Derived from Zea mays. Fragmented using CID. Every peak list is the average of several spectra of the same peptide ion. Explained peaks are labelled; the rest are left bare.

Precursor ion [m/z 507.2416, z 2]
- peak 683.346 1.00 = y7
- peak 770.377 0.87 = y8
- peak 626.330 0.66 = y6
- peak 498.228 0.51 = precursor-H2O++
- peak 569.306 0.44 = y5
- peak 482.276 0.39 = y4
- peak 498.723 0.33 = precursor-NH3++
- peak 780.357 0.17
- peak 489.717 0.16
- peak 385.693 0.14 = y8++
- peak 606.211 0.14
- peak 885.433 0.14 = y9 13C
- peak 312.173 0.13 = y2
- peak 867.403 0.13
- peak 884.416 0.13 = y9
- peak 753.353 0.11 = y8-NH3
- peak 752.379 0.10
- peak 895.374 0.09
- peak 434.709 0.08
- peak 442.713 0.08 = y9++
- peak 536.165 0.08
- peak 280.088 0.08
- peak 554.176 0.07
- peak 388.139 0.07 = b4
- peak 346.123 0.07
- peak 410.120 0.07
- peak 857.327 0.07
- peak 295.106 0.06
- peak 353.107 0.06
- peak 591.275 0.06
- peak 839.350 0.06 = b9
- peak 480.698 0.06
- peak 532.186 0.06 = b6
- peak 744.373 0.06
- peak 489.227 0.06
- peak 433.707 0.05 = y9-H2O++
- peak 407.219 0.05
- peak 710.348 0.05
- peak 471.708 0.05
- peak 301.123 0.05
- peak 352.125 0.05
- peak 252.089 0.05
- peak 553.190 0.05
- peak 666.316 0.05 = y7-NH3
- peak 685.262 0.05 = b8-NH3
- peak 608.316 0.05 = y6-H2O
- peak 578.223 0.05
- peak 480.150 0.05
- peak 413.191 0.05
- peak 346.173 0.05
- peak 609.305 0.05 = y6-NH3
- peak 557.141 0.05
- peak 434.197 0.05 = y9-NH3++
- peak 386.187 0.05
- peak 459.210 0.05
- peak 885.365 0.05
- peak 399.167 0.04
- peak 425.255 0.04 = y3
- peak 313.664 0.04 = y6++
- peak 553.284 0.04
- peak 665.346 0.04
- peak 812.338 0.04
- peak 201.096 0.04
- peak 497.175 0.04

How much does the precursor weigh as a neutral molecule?
The neutral mass is 1012.469 Da, from (m/z − 1.00728) × 2.

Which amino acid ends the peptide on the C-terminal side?
It is arginine (R).

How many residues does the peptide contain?
10 residues in total.

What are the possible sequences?
1. ENSGGSGLHR: 99%

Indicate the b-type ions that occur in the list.
b4, b6 and b9.

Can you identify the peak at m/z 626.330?
m/z: 626.330 | Ion: y6 | Description: the last 6 residues (GSGLHR), charge 1+

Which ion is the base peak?
The peak at m/z 683.346 is assigned to y7, which represents the last 7 residues (GGSGLHR), charge 1+.

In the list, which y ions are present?
y2, y3, y4, y5, y6, y7, y8 and y9.